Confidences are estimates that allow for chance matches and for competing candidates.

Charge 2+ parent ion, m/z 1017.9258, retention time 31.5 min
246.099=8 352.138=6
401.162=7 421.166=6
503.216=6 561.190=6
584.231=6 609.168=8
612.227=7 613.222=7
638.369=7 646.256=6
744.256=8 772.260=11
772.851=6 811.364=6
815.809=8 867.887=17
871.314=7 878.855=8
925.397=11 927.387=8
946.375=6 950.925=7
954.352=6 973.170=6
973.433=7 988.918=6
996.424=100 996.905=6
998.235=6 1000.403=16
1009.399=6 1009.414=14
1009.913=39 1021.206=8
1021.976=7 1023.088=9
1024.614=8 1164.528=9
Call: none found
Measured neutral mass: 2033.837 Da

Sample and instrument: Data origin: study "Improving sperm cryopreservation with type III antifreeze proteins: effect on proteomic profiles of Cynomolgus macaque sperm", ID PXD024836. Sample details: organism: Macaca fascicularis; material: sperm. The protease used was trypsin. The instrument used was timsTOF Pro.